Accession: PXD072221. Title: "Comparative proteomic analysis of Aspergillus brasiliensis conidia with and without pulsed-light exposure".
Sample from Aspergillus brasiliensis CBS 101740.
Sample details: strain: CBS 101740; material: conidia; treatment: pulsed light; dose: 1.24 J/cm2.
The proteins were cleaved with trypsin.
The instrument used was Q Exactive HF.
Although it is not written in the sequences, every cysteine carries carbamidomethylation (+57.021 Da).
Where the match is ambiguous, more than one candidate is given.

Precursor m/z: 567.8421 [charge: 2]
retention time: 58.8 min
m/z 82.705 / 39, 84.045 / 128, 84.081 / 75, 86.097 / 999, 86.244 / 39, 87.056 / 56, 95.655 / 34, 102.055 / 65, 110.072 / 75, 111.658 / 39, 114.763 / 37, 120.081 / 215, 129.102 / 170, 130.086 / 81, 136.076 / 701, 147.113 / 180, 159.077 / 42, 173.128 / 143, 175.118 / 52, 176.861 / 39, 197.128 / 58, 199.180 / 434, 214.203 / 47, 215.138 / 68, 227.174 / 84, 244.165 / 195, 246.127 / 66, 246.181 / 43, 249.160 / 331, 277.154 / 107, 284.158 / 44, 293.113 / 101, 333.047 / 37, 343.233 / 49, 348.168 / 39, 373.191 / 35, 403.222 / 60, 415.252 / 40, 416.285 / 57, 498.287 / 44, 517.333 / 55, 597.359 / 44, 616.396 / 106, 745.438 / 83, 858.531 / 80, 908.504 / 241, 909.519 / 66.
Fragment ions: y1 +K (147.113), y2 +V (246.181), y4 +GL (416.285), y5 +T (517.333), y6 +V (616.396), y7 +E (745.438), y8 +Y (908.504), b2 +LI (227.174), y1-H2O (129.102), y1-NH3 (130.086), a2 (199.180), TG internal (159.077), IY-CO internal (249.160), IY internal (277.154), YE internal (293.113), immonium E-H2O (84.045), immonium K-NH3 (84.081), immonium L/I (86.097), immonium E (102.055), immonium Y (136.076)
ID: LIYEVTGLVK
Est. probability: 99%
Also possible: none
Calculated monoisotopic mass: 1133.6696 Da
Error: +0.0 ppm
Explained intensity: 70%
Bonds covered: 7 of 9
Protein: Peptidase M28 domain-containing protein (ASPBRDRAFT_44760, A0A1L9UFV9)
Residues: 518-527
Observed mass: 1133.670 Da
Residues whose order the peaks leave open: G7-L8